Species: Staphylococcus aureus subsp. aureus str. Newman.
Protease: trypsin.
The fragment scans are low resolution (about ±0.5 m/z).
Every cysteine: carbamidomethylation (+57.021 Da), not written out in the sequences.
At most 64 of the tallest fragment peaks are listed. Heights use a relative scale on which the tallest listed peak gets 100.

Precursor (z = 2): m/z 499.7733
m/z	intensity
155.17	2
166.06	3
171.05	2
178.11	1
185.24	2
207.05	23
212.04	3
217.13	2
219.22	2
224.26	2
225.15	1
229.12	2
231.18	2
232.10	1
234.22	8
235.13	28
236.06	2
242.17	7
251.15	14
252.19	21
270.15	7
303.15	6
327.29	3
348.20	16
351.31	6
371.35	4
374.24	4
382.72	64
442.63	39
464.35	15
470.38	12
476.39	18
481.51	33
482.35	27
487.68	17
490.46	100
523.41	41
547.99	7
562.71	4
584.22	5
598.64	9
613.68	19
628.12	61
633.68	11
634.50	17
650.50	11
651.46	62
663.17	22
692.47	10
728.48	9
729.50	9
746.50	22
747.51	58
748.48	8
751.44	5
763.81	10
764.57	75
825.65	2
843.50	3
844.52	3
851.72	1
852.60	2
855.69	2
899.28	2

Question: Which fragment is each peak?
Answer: {"y2 +PK[Label:13C(6)15N(2)]": 252.19, "y3 +V": 351.31, "y5 +GD": 523.41, "y6 +Q": 651.46, "y7 +I": 764.57, "y7²⁺": 382.72, "y8²⁺ +Y": 464.35, "b2 +AY": 235.13, "b3 +I": 348.20, "b4 +Q": 476.39, "b7 +GDV": 747.51, "b8 +P": 844.52, "y2-H2O": 234.22, "y6-NH3": 634.50, "y7-H2O": 746.50, "b2-H2O": 217.13, "precursor-H2O²⁺": 490.46, "b7 iso1": 748.48}

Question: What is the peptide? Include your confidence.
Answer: AYIQGDVPK[Label:13C(6)15N(2)]
Match confidence: 0.99